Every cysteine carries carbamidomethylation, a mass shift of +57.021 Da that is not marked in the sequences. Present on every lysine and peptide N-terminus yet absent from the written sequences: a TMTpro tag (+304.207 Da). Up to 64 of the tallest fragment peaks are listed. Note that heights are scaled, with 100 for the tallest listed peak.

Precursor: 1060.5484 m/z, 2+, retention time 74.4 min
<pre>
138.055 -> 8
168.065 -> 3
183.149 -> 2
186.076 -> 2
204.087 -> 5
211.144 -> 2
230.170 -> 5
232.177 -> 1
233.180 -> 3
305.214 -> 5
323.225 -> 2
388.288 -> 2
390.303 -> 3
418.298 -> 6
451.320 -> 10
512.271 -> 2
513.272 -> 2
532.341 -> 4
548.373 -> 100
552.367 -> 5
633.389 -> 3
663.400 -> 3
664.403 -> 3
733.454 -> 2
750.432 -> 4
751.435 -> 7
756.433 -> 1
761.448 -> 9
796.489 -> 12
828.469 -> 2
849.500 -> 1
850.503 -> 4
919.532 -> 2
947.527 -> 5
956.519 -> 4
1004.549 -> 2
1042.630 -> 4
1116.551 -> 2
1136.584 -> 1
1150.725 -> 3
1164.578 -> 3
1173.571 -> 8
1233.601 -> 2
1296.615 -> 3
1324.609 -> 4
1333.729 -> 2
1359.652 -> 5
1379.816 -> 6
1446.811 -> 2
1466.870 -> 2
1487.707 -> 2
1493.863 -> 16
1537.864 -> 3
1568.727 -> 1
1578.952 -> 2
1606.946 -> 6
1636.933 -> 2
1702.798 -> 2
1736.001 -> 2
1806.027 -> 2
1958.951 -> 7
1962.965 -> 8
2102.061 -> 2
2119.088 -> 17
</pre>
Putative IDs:
- LNTGAWGCCPFTK: 0.99
Intensity explained: 29%; Protein's organism: Rattus norvegicus; Precursor neutral mass: 2119.082 Da
Peak identities:
* 305.214 = cleaved tag
* 390.303 = a1
* 418.298 = b1
* 451.320 = y1
* 532.341 = b2
* 552.367 = y2
* 633.389 = b3
* 733.454 = a5
* 761.448 = b5
* 796.489 = y4
* 919.532 = a6
* 947.527 = b6
* 956.519 = y5
* 1004.549 = b7
* 1116.551 = y6
* 1136.584 = a8
* 1164.578 = b8
* 1173.571 = y7
* 1296.615 = a9
* 1324.609 = b9
* 1359.652 = y8
* 1487.707 = y10
* 1568.727 = b11
* 1702.798 = y12

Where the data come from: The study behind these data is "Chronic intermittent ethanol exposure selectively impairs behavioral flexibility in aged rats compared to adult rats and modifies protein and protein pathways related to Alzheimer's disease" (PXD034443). The sample was sourced from Rattus norvegicus. The protease here was trypsin. What were the spectra measured on? Q Exactive HF.